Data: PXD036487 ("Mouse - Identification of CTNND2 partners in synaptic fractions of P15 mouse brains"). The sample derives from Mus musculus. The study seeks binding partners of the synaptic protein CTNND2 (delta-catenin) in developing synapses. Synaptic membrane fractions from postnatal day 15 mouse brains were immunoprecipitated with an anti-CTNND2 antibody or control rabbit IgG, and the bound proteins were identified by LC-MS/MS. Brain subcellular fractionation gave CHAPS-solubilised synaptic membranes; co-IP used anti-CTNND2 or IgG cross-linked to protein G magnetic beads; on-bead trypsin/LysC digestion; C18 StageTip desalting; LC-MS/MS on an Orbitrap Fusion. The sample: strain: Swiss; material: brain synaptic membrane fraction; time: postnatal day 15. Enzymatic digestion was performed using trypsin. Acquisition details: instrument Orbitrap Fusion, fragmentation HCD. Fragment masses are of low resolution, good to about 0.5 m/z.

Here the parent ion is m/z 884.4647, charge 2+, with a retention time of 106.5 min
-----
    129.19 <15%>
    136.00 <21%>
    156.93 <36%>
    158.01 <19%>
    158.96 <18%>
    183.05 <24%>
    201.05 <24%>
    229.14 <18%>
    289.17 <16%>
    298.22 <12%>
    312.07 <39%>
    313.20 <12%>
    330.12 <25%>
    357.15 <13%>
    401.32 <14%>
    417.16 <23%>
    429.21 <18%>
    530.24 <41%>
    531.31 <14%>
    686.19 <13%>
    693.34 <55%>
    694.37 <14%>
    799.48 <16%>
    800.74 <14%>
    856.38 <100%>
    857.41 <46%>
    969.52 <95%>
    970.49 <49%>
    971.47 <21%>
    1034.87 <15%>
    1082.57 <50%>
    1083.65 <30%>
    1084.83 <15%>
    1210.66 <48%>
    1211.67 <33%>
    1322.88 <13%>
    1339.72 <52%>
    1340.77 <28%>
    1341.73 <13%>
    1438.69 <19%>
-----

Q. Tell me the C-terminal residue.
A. R = arginine.

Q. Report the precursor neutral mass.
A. That works out to 1766.915 Da: (m/z − 1.00728) × 2.

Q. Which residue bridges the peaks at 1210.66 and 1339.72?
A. Subtraction gives 129.06, which matches the residue mass of glutamate (E) (129.04).

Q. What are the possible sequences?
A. LSEVEQLLYYLQNR (very strong)

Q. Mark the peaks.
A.
289.17: y2 +NR
417.16: y3 +Q
530.24: y4 +L
693.34: y5 +Y
856.38: y6 +Y
969.52: y7 +L
1082.57: y8 +L
1210.66: y9 +Q
1339.72: y10 +E
1438.69: y11 +V
201.05: b2 +LS
330.12: b3 +E
429.21: b4 +V
686.19: b6 +EQ
799.48: b7 +L
183.05: b2-H2O
312.07: b3-H2O
401.32: a4
136.00: imm Y
531.31: y4 iso1
694.37: y5 iso1
857.41: y6 iso1
970.49: y7 iso1
1083.65: y8 iso1
1211.67: y9 iso1
1340.77: y10 iso1